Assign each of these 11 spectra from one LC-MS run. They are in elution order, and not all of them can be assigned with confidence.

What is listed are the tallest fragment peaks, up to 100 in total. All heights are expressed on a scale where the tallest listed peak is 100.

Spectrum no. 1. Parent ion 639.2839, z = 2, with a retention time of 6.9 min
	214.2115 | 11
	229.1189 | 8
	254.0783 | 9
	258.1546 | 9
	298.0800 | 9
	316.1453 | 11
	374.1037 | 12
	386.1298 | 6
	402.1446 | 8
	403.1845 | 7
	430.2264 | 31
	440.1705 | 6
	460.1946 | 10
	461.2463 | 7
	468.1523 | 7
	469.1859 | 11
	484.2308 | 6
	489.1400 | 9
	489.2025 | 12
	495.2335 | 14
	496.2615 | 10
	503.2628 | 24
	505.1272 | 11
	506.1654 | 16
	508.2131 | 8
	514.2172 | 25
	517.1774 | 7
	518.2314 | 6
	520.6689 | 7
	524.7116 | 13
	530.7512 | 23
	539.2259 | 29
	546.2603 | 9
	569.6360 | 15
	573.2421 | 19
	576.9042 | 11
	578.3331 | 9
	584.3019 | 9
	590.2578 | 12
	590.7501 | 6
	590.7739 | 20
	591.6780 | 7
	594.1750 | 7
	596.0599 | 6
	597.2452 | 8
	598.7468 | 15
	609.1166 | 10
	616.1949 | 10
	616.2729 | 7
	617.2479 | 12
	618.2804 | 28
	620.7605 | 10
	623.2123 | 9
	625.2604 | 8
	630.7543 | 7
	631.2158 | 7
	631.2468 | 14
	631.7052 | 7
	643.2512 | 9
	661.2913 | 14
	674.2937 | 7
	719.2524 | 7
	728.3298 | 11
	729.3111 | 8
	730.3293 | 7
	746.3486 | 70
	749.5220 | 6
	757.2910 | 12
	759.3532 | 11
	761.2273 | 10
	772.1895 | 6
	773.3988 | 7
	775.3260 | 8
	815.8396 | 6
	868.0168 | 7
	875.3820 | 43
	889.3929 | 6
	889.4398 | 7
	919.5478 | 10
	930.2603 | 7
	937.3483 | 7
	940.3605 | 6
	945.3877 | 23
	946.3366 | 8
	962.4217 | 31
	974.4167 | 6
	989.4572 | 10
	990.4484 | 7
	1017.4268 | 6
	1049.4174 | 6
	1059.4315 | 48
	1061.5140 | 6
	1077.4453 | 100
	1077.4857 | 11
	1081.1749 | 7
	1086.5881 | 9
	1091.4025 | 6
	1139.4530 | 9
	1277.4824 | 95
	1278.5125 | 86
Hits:
1) SLDSEQDAQER, 99%
Bonds covered: 7 of 10
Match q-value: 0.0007
Order not fixed by the main ion series: S1-L2, A8-Q9, E10-R11
Fragment assignments: 316.1453 -> b3, 403.1845 -> b4, 503.2628 -> y4, 514.2172 -> b5-18, 539.2259 -> y9^2, 618.2804 -> y5, 643.2512 -> b6-17, 728.3298 -> y6-18, 729.3111 -> y6-17, 746.3486 -> y6, 757.2910 -> b7-18, 875.3820 -> y7, 945.3877 -> y8-17, 962.4217 -> y8, 974.4167 -> b9, 1059.4315 -> y9-18, 1077.4453 -> y9

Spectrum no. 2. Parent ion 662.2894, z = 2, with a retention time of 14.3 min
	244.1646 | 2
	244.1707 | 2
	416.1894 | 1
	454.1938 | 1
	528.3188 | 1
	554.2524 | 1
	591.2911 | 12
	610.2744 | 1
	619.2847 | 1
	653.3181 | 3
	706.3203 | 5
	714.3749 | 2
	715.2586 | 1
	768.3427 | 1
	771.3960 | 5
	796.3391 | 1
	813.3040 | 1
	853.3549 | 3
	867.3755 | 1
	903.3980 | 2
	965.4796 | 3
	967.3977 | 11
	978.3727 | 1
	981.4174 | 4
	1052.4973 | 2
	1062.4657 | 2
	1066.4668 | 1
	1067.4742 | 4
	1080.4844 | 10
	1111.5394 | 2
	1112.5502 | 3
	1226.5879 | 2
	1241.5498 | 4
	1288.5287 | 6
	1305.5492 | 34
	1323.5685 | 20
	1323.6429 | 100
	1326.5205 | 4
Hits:
1) QEVNM(+15.99)DPMSTR, 90%
Bonds covered: 5 of 10
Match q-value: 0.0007
Order not fixed by the main ion series: Q1-E2, P7-R11
Fragment assignments: 454.1938 -> b4-17, 591.2911 -> y5, 706.3203 -> y6, 813.3040 -> b7-17, 853.3549 -> y7, 903.3980 -> y8-64, 967.3977 -> y8, 1066.4668 -> y9, 1323.5685 -> prec

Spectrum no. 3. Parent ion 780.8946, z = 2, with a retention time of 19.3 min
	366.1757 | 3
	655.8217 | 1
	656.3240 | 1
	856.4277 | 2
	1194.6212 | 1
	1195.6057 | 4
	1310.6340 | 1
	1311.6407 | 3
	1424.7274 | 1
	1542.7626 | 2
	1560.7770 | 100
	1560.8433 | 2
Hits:
1) HLDPLETHDTLNR, 90%
Bonds covered: 3 of 12
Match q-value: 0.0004
Order not fixed by the main ion series: H1-L2, P4-E6, T7-R13
Fragment assignments: 366.1757 -> b3, 655.8217 -> y11^2, 656.3240 -> y11^2 iso1, 856.4277 -> y7, 1195.6057 -> y10, 1310.6340 -> y11, 1560.7770 -> prec

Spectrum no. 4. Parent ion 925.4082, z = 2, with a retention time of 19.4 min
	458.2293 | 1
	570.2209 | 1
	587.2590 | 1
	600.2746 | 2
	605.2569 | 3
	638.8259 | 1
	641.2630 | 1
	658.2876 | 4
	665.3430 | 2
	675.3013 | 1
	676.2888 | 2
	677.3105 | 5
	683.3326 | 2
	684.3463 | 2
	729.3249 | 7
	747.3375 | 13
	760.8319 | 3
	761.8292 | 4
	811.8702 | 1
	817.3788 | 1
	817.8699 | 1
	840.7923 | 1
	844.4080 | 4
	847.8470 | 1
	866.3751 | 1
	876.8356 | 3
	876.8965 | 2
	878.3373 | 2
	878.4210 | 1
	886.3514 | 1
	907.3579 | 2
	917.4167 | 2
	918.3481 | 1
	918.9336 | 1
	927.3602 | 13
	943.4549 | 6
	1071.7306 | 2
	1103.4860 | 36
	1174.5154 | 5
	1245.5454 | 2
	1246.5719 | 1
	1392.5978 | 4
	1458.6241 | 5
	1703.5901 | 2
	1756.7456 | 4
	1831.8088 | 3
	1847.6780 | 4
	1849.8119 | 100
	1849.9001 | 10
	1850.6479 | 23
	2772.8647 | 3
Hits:
1) ESLQM(+15.99)AAPVDDTDQEGK, 99%
Bonds covered: 8 of 16
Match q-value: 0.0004
Order not fixed by the main ion series: E1-S2, P8-V9, T12-K17
Fragment assignments: 458.2293 -> b4, 587.2590 -> b5-18, 605.2569 -> b5, 658.2876 -> b6-18, 676.2888 -> b6, 677.3105 -> y6, 683.3326 -> b7-64, 729.3249 -> b7-18, 747.3375 -> b7, 760.8319 -> y14^2, 817.3788 -> y15^2, 907.3579 -> y8, 943.4549 -> b9, 1103.4860 -> y10, 1174.5154 -> y11, 1245.5454 -> y12, 1392.5978 -> y13, 1849.8119 -> prec

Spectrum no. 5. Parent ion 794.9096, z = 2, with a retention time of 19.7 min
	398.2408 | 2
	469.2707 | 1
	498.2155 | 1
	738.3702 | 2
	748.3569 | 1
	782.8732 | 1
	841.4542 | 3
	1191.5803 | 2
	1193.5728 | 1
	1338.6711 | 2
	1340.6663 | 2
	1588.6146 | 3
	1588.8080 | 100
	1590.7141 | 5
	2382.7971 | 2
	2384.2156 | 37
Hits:
1) LHC(+57.02)SHLC(+57.02)VLAPGPK, 90%
Bonds covered: 5 of 13
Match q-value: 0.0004
Order not fixed by the main ion series: C3-S4, H5-L6, C7-A10, P11-K14
Fragment assignments: 398.2408 -> y4, 498.2155 -> b4, 738.3702 -> y13^2, 748.3569 -> b6, 841.4542 -> y8, 1191.5803 -> b10, 1338.6711 -> y12, 1588.8080 -> prec

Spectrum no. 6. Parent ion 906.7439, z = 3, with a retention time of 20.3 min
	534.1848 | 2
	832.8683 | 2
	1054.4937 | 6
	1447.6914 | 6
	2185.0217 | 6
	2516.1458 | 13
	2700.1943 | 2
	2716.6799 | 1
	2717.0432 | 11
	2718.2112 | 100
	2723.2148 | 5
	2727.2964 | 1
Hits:
1) SDPSM(+15.99)PSDLHSTPPQAPDNNPENVR, 60%
2) other, 40%
Fragment assignments: 534.1848 -> b5, 832.8683 -> b16^2, 1054.4937 -> y9, 1447.6914 -> y13, 2185.0217 -> y20, 2516.1458 -> y23, 2718.2112 -> prec

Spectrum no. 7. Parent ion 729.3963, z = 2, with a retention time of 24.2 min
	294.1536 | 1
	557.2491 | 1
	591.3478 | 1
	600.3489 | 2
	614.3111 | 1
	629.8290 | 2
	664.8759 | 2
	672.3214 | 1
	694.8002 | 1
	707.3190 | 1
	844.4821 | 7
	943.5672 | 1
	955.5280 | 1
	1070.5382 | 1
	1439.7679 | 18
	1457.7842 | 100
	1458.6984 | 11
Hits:
1) EEQKVEVLDQLK, 90%
Bonds covered: 5 of 11
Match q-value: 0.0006
Order not fixed by the main ion series: Q3-V5, E6-L8, Q10-K12
Fragment assignments: 591.3478 -> y10-18^2, 600.3489 -> y10^2, 614.3111 -> b5, 664.8759 -> y11^2, 844.4821 -> y7, 955.5280 -> b8, 1070.5382 -> b9, 1457.7842 -> prec

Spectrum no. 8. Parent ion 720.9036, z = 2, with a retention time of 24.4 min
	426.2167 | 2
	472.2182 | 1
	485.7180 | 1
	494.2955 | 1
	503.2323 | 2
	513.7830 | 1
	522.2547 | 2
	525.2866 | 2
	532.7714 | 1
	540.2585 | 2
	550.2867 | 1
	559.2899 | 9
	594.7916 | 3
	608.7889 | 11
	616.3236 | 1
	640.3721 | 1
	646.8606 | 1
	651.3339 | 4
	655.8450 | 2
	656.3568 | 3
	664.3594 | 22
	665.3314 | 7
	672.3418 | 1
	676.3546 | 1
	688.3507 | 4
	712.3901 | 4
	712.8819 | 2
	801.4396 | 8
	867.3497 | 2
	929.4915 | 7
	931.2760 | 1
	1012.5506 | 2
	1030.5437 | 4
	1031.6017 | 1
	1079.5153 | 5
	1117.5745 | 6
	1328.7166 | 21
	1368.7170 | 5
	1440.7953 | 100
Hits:
1) IPLSTQLYVHNR, 99%
Bonds covered: 8 of 11
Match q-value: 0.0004
Order not fixed by the main ion series: P2-L3, H10-R12
Fragment assignments: 426.2167 -> y3, 494.2955 -> b5-18, 525.2866 -> y4, 550.2867 -> y9-18^2, 559.2899 -> y9^2, 640.3721 -> b6, 655.8450 -> y11-17^2, 664.3594 -> y11^2, 688.3507 -> y5, 712.3901 -> prec-17^2, 801.4396 -> y6, 929.4915 -> y7, 1030.5437 -> y8, 1117.5745 -> y9, 1440.7953 -> prec

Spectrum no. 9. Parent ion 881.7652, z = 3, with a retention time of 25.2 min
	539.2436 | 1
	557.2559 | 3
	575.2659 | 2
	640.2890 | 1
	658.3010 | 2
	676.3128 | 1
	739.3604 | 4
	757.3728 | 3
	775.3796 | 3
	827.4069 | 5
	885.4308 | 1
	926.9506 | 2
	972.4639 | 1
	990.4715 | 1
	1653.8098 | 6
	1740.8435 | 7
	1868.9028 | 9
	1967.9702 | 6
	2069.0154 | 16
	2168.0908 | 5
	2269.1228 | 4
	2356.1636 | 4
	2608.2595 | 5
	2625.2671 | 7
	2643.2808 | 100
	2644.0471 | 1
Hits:
1) EGTSTVTVQSPSGGQHLFNVNQNNK, 90%
Bonds covered: 7 of 24
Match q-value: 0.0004
Order not fixed by the main ion series: E1-T3, S4-T5, P11-K25
Fragment assignments: 557.2559 -> b6-18, 575.2659 -> b6, 658.3010 -> b7-18, 676.3128 -> b7, 757.3728 -> b8-18, 775.3796 -> b8, 827.4069 -> y15^2, 885.4308 -> b9-18, 972.4639 -> b10-18, 990.4715 -> b10, 1653.8098 -> y15, 1740.8435 -> y16, 1868.9028 -> y17, 1967.9702 -> y18, 2069.0154 -> y19, 2168.0908 -> y20, 2356.1636 -> y22, 2643.2808 -> prec

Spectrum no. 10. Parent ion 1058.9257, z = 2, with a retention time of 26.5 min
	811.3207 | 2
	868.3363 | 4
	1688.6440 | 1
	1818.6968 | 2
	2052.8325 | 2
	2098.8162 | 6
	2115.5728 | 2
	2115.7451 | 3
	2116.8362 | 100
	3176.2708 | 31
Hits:
1) EAVEDGIM(+15.99)DC(+57.02)LGGEDEM(+15.99)SK, 60%
2) other, 40%
Fragment assignments: 811.3207 -> y7, 868.3363 -> y8, 1688.6440 -> y15, 2116.8362 -> prec

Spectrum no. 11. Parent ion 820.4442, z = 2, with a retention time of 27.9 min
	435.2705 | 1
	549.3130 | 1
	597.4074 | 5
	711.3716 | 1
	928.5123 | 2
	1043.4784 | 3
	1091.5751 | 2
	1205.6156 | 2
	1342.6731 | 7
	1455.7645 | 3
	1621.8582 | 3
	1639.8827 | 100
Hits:
1) AILHNYSEDPIIVR, 90%
Bonds covered: 6 of 13
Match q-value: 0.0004
Order not fixed by the main ion series: A1-I2, S7-D9, P10-R14
Fragment assignments: 435.2705 -> b4, 549.3130 -> b5, 597.4074 -> y5, 928.5123 -> y8, 1043.4784 -> b9, 1091.5751 -> y9, 1205.6156 -> y10, 1342.6731 -> y11, 1455.7645 -> y12, 1639.8827 -> prec

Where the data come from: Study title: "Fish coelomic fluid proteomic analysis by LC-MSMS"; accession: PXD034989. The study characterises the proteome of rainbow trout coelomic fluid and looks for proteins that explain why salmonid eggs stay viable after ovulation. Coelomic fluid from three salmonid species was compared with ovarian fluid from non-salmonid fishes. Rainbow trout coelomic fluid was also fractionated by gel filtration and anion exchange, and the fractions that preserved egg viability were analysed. Recorded for this sample: organism: Oncorhynchus mykiss. The protease here was trypsin. MS instrument: timsTOF Pro.